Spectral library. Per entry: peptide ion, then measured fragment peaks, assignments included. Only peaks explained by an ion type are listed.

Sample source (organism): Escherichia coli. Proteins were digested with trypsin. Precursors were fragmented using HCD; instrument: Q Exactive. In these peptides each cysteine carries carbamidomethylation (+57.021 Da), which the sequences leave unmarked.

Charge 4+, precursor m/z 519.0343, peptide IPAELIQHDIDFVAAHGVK
147.113 44 y1
183.149 20 a2
211.143 12 b2
220.633 14 y4(2+)
266.124 16 internal AHG
280.139 14 internal AAH
294.156 26 internal HGV
298.139 56 internal PAE
303.202 35 y3
314.171 17 internal AEL
337.162 25 internal AAHG
365.192 11 internal AHGV
411.222 49 b4
440.261 51 y4
481.205 20 internal HDID
509.272 14 b9(2+)
511.298 50 y5
524.309 16 b5
582.335 100 y6
623.325 16 b11(2+)
654.836 19 y12(2+)
681.405 23 y7
828.470 18 y8
943.502 19 y9
1056.583 12 y10
1171.604 13 y11
ID confidence: firm

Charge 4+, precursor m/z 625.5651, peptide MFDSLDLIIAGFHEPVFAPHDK
173.128 10 internal SL-CO
199.180 15 internal LI-CO
201.123 15 internal SL
203.066 11 internal DS
207.124 10 internal PH-CO
227.175 9 internal LI
229.118 13 internal LD
235.119 33 internal PH
239.114 10 internal HE-CO
242.149 8 internal IAG
249.098 8 internal HE-H2O
251.121 42 a2
253.093 11 internal HD
262.139 20 y2
263.102 10 internal FD
267.108 31 internal HE
279.116 13 b2
285.135 8 internal FH
298.140 15 internal DSL-H2O
316.150 22 internal DSL
342.156 21 internal GFH
342.202 13 internal LDL
350.143 25 internal PHD
394.143 15 b3
399.199 26 y3
414.178 10 internal FHE
431.176 19 internal DSLD
471.197 17 internal GFHE
478.240 14 y4-H2O
481.176 10 b4
496.251 100 y4
567.287 22 y5
588.793 11 y10(2+)
690.837 12 y12(2+)
709.284 27 b6
714.356 21 y6
726.356 27 y13(2+)
782.899 25 y14(2+)
822.369 16 b7
839.442 9 y15(2+)
910.476 92 y8
1021.507 9 y9-H2O
1039.521 17 y9
ID confidence: firm